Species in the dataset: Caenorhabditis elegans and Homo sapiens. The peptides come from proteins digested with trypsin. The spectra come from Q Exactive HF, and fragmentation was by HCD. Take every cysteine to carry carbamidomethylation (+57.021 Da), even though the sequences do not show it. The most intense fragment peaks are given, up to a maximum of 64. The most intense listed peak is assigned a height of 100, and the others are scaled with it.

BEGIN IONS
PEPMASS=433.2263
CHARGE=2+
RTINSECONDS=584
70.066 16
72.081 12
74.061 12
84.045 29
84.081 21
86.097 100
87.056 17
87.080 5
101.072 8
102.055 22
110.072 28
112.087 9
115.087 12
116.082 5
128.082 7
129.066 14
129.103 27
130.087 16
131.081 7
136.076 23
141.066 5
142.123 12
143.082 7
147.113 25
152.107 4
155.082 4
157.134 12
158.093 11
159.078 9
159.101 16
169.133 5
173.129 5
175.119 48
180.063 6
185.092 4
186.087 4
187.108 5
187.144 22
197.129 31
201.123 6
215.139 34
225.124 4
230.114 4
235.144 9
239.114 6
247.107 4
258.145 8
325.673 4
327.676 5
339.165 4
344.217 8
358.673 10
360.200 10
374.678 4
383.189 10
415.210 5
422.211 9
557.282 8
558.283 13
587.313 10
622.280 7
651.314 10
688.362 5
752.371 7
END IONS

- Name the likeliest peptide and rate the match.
  LTTQM(+15.99)QK, good, 95%

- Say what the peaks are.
  86.097  immonium L/I
215.139  b(2)
197.129  b(2)-H2O
84.045  immonium Q-NH3
129.103  y(1)-H2O
147.113  y(1)
187.144  a(2)
84.081  immonium K-NH3
130.087  y(1)-NH3
74.061  immonium T
587.313  y(5)-CH4SO
651.314  y(5)
422.211  y(3)
258.145  y(2)-NH3
101.072  immonium Q
752.371  y(6)
688.362  y(6)-CH4SO

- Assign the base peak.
  m/z 86.097 represents immonium L/I, namely the immonium ion of leucine or isoleucine.

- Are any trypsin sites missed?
  No.